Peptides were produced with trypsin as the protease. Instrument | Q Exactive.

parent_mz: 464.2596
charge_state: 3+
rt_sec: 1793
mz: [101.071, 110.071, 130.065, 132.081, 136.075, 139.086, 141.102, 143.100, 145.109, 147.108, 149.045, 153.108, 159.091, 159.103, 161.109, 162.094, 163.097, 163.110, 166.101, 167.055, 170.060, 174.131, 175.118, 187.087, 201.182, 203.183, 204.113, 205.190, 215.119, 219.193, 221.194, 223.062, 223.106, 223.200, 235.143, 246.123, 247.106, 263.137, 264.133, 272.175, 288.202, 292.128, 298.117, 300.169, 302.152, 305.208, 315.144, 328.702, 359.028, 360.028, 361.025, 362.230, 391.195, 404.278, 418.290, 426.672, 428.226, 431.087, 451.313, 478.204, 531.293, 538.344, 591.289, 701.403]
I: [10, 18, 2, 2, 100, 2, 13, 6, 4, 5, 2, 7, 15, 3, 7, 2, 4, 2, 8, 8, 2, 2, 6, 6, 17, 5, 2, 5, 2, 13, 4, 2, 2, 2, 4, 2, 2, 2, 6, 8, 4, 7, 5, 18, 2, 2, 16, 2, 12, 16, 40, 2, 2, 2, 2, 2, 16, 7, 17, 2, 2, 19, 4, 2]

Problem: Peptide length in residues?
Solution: It has 8 residues.

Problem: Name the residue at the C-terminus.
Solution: That is lysine (K).

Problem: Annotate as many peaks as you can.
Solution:
y1 +K(+304.21): 451.313
y2 +S: 538.344
y3 +Y: 701.403
b2 +IW: 300.169
b3 +Q: 428.226
b4 +Y: 591.289
a2: 272.175
int(QYV): 391.195
int(WQY): 478.204
imm Q: 101.071
imm Y: 136.075
imm W: 159.091
cleaved tag: 305.208

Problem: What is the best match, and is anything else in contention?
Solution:
#1 IWQYVYSK(+304.21) (confidence 99%)

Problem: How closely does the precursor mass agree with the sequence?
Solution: Since the calculated m/z is 464.2606, the error works out to -2.1 ppm.